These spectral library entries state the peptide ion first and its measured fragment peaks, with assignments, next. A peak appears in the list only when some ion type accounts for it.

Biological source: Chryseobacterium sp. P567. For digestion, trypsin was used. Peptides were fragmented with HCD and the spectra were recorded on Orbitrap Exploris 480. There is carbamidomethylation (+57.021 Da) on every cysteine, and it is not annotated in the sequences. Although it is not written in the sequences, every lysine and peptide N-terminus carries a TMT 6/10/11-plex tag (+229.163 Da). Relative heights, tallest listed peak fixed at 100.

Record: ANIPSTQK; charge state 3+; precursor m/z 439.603
(157.10, 5) "internal PS-CO",
(167.08, 5) "internal PS-H2O",
(185.09, 4) "internal PS",
(212.10, 1) "internal TQ-H2O",
(230.11, 2) "internal TQ",
(230.17, 20) "cleaved tag",
(244.16, 6) "y2-NH3++",
(252.67, 2) "y2++",
(273.21, 3) "a1+",
(301.21, 11) "b1+",
(303.19, 1) "y3++",
(376.28, 45) "y1+",
(387.26, 8) "a2+",
(395.24, 2) "y5++",
(415.25, 100) "b2+",
(486.33, 2) "y2-H2O+",
(487.31, 15) "y2-NH3+",
(500.34, 47) "a3+",
(504.33, 29) "y2+",
(528.33, 76) "b3+",
(587.37, 2) "y3-H2O+",
(605.38, 17) "y3+",
(674.40, 3) "y4-H2O+",
(675.39, 2) "y4-NH3+",
(692.41, 19) "y4+",
(694.41, 7) "b5-H2O+",
(712.42, 5) "b5+",
(771.45, 2) "y5-H2O+",
(789.47, 4) "y5+",
(795.46, 1) "b6-H2O+"
Match probability: 99%